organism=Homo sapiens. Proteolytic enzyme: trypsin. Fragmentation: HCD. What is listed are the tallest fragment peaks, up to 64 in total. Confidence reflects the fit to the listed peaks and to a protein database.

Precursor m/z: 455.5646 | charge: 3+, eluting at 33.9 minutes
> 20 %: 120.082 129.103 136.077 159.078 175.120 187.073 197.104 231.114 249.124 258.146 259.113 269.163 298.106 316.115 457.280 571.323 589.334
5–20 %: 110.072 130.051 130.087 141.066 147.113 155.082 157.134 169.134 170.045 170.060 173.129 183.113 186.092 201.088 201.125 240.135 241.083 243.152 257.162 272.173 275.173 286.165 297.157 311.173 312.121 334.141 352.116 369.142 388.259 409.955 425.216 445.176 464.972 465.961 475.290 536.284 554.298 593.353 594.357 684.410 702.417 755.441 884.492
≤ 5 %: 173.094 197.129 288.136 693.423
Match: EFGEEALNSLQK, very strong, 99%
PTMs: none; Molecular formula: C59H93N15O22; Calculated monoisotopic mass: 1363.6620 Da; Bond coverage: 7 of 11; Source protein: ADP-ribose pyrophosphatase, mitochondrial (NUDT9, Q9BW91); Organism: Homo sapiens; Measured neutral mass: 1363.672 Da
Marked peaks: 147.113 is y1, 275.173 is y2, 388.259 is y3, 475.290 is y4, 589.334 is y5, 702.417 is y6, 334.141 is b3, 129.103 is y1-H2O, 130.087 is y1-NH3, 257.162 is y2-H2O, 258.146 is y2-NH3, 457.280 is y4-H2O, 571.323 is y5-H2O, 286.165 is y5-H2O^2, 684.410 is y6-H2O, 755.441 is y7-H2O, 884.492 is y8-H2O, 445.176 is b4-H2O, 249.124 is a2, 298.106 is internal GEE-H2O, 316.115 is internal GEE, 120.082 is Imm-F